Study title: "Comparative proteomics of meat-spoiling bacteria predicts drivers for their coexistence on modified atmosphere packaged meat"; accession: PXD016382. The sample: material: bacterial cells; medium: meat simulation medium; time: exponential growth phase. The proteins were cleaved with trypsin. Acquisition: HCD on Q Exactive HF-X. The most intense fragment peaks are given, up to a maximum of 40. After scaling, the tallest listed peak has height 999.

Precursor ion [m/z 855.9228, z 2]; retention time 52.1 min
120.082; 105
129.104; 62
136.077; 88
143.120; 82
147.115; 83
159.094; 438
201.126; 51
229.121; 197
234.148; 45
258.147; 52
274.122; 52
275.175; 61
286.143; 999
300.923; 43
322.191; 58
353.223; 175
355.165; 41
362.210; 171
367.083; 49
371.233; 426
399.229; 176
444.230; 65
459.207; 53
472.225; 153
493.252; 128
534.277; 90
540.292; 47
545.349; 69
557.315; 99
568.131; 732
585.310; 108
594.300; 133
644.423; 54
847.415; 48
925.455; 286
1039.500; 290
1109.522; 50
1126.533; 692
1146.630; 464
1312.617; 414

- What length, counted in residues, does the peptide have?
  Peptide length = 16 residues.

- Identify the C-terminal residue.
  The residue is lysine (K).

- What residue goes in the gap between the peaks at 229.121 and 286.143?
  With a residue mass of 57.021, glycine (G) matches the gap of 57.022.

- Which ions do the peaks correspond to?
    286.143 b3
  1126.533 y11
  159.094 immonium W
  371.233 a4
  1312.617 y12
  1039.500 y10
  925.455 y9
  229.121 b2
  399.229 b4
  362.210 y4
  472.225 int DGLW
  594.300 y6
  493.252 y5
  585.310 b5
  557.315 a5
  136.077 immonium Y
  147.115 y1
  444.230 int GLWS
  129.104 y1-H2O
  275.175 y3
  459.207 int WSNA
  274.122 int WS
  258.147 a3
  201.126 a2
  847.415 precursor-NH3 2+

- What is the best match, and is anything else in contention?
  1) IDGLWSNAPYTMSGAK | 0.99